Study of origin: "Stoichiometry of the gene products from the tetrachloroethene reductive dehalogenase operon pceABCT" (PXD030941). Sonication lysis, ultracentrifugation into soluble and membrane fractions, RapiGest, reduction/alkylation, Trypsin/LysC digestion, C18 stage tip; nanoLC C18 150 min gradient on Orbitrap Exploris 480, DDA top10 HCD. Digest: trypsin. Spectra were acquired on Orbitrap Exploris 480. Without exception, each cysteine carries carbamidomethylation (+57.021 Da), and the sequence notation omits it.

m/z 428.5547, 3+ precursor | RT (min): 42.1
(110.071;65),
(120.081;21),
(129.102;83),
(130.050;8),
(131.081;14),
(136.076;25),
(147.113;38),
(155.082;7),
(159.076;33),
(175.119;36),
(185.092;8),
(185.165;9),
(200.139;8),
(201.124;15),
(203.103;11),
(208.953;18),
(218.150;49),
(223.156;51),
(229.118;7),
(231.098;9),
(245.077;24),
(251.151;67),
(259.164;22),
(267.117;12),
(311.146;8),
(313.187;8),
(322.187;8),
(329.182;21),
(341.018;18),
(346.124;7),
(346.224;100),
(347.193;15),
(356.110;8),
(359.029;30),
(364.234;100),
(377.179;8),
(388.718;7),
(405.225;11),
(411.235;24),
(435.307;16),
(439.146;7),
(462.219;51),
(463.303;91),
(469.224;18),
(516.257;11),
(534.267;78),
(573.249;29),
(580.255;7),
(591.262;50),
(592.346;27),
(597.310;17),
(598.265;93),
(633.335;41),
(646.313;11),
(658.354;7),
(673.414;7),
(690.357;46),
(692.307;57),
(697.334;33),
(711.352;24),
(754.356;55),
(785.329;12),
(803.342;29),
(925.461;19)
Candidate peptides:
1. HILVETEDEAK [99%]
PTMs: none | Calculated mass: 1282.6405 Da | Precursor error: +1.4 ppm | Backbone bonds with an ion: 9 of 10 | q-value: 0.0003
Annotated peaks:
(110.071;65) "immonium H",
(120.081;21) "none",
(129.102;83) "y1-H2O",
(130.050;8) "none",
(131.081;14) "none",
(136.076;25) "none",
(147.113;38) "y1",
(155.082;7) "none",
(159.076;33) "none",
(175.119;36) "none",
(185.092;8) "none",
(185.165;9) "none",
(200.139;8) "y2-H2O",
(201.124;15) "y2-NH3",
(203.103;11) "internal-ET-CO",
(208.953;18) "none",
(218.150;49) "y2",
(223.156;51) "a2",
(229.118;7) "internal-VE",
(231.098;9) "internal-ET",
(245.077;24) "internal-ED",
(251.151;67) "b2",
(259.164;22) "none",
(267.117;12) "none",
(311.146;8) "none",
(313.187;8) "none",
(322.187;8) "none",
(329.182;21) "y3-H2O",
(341.018;18) "none",
(346.124;7) "internal-TED",
(346.224;100) "b3-H2O",
(347.193;15) "y3",
(356.110;8) "none",
(359.029;30) "none",
(364.234;100) "b3",
(377.179;8) "none",
(388.718;7) "none",
(405.225;11) "none",
(411.235;24) "none",
(435.307;16) "a4",
(439.146;7) "none",
(462.219;51) "y4",
(463.303;91) "b4",
(469.224;18) "none",
(516.257;11) "none",
(534.267;78) "none",
(573.249;29) "y5-H2O",
(580.255;7) "none",
(591.262;50) "y5",
(592.346;27) "b5",
(597.310;17) "none",
(598.265;93) "none",
(633.335;41) "none",
(646.313;11) "none",
(658.354;7) "none",
(673.414;7) "none",
(690.357;46) "none",
(692.307;57) "y6",
(697.334;33) "none",
(711.352;24) "none",
(754.356;55) "none",
(785.329;12) "none",
(803.342;29) "y7-H2O",
(925.461;19) "none"